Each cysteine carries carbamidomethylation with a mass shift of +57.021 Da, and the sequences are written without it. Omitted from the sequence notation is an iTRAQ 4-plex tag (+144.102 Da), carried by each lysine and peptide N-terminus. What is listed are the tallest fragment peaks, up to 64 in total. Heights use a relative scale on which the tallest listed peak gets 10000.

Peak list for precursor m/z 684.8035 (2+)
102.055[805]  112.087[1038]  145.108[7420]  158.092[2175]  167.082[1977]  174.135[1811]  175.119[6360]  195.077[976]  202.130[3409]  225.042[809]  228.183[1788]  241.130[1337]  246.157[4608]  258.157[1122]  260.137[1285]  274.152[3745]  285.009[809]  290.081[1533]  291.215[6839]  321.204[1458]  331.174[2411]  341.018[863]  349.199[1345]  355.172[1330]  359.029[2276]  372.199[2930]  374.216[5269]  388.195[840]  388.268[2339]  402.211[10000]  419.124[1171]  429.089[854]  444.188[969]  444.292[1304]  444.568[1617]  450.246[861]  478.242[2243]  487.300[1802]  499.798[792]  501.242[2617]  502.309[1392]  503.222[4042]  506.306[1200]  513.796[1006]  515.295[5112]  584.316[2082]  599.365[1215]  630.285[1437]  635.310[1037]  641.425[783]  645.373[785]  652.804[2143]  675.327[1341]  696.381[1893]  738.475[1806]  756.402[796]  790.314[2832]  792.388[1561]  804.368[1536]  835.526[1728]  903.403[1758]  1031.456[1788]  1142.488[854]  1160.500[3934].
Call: EGALCEENM[Oxidation]R
Chance of being right: 99%
Molecular formula: C50[13C]3H89N16[15N]O21S2
Calculated mass: 1367.5931 Da
Intensity explained: 51%
Bond coverage: 7 of 9
Source protein: Elongation factor 2 (EEF2, P13639)
Protein positions: 689-698
Protein's organism: Homo sapiens
Precursor neutral mass: 1367.592 Da
Residues the ladder does not order: E7-M9
Labelled peaks:
m/z 402.211: b3
m/z 145.108: whole tag
m/z 175.119: y1
m/z 374.216: a3
m/z 515.295: b4
m/z 246.157: a1
m/z 274.152: b1
m/z 372.199: y3-CH4SO
m/z 790.314: y6-CH4SO
m/z 501.242: y4-CH4SO
m/z 331.174: b2
m/z 158.092: y1-NH3
m/z 652.804: prec-CH4SO²⁺
m/z 487.300: a4
m/z 1031.456: y9-CH4SO
m/z 903.403: y7-CH4SO
m/z 804.368: b6
m/z 630.285: y5-CH4SO
m/z 675.327: b5
m/z 419.124: CEE internal
m/z 258.157: y2-CH4SO
m/z 112.087: imm R-NH3
m/z 102.055: imm E

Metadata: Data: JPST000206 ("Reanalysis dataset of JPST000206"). Organism: Homo sapiens. For digestion, trypsin was used. MS instrument: LTQ Orbitrap Velos.